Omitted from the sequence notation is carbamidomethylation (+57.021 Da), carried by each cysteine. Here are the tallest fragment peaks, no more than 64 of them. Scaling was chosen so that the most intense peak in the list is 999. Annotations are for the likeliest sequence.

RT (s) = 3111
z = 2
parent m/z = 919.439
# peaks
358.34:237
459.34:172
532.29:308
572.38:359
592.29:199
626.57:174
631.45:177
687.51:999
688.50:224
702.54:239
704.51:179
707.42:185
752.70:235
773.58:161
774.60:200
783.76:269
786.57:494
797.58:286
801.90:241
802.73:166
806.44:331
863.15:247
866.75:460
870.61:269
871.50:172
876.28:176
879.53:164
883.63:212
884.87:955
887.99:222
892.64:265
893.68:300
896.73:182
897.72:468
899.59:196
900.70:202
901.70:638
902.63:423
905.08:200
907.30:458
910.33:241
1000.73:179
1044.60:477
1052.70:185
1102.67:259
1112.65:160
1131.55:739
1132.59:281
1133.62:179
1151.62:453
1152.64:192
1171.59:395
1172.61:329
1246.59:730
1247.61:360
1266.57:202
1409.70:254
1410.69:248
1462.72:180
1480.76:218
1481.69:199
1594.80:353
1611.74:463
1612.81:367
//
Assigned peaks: 687.51 y(6)+, 1131.55 y(10)+, 1246.59 y(11)+, 786.57 y(7)+, 1044.60 y(9)+, 1611.74 y(14)+, 1151.62 b(10)+, 1612.81 y(14)+ M+1, 1247.61 y(11)+ M+1, 572.38 y(5)+, 1594.80 b(14)+, 806.44 y(14)++, 797.58 y(14)-H2O++, 1132.59 y(10)+ M+1, 1409.70 y(12)+, 1410.69 y(12)+ M+1, 863.15 y(15)++, 910.33 precursor-H2O++, 358.34 y(3)+, 688.50 y(6)+ M+1, 1480.76 b(13)+, 1266.57 b(11)+, 1481.69 b(13)+ M+1, 592.29 b(5)+, 1152.64 b(10)+ M+1, 707.42 b(6)+, 1462.72 b(13)-H2O+, 459.34 y(4)+
Ranked matches:
  ILSDYDSEEVDLTNPK (99%)
Modified residues: none; Calculated monoisotopic mass: 1836.8629 Da; Bond coverage: 12 of 15; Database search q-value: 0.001; Source protein: WD repeat and FYVE domain-containing protein 3 (Wdfy3, Q6VNB8); Protein's organism: Mus musculus; Precursor neutral mass: 1836.863 Da; Specificity: one end was not made by the enzyme; Stretches of unproven order: S3-D4, P15-K16

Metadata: Sample: Mus musculus. Recorded for this sample: run type: fraction series; material: brain; extract: whole proteome, in-gel tryptic digest; fraction: 1. The protease used was trypsin. Spectra were acquired by CID fragmentation; the instrument was LTQ Orbitrap. The fragment scans are low resolution (about ±0.5 m/z).